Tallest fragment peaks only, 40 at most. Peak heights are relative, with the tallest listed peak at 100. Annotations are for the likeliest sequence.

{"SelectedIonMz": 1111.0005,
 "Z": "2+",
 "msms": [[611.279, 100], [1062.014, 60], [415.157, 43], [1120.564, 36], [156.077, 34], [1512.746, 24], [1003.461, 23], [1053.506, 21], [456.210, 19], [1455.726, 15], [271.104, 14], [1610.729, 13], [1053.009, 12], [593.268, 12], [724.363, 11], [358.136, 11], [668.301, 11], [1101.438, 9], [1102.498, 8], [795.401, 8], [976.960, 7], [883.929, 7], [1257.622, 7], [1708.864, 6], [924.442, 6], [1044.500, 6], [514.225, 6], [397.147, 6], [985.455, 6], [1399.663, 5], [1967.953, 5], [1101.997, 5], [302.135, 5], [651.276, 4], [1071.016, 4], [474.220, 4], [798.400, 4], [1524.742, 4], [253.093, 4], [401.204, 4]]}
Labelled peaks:
611.279 y6
1062.014 parent-H3PO4++
415.157 y4
1120.564 y11
156.077 y1
1512.746 b16-H3PO4
1003.461 b11-H3PO4
456.210 int(PVGSD)
1455.726 y14
271.104 y2
1610.729 b16
593.268 y6-H2O
724.363 y7
358.136 y3
668.301 b8-H3PO4
1101.438 b11
1102.498 parent-H2O++ iso1
795.401 y8
976.960 y20-H3PO4++
883.929 y18-H3PO4++
1257.622 y12
1708.864 b18-H3PO4
924.442 y9
514.225 y5
397.147 y4-H2O
1399.663 b15-H3PO4
1967.953 b21-H3PO4
1101.997 parent-H2O++
798.400 y16-H3PO4++
1524.742 y15-H3PO4
253.093 y2-H2O
Shortlist:
  GLGEGNAS[Phospho]PTHPVEALPVGSDH | 0.99
Molecular formula: C91H142N27O36P
Precursor mass error: +0.7 ppm
Observed mass: 2219.986 Da
Residues the ladder does not order: G1-S8, P9-T10, P12-V13

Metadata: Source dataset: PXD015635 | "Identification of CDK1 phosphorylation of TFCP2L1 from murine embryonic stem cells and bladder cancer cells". The study covers Homo sapiens and Mus musculus. Flag-TFCP2L1 immunoprecipitates were digested with trypsin (mouse ESC) or chymotrypsin after FASP (T24 cells); kinase-assay peptides were desalted by ZipTip. Analysis was by nano-LC (UltiMate 3000, 50 cm PepMap column) on LTQ Orbitrap-XL or Q Exactive, DDA.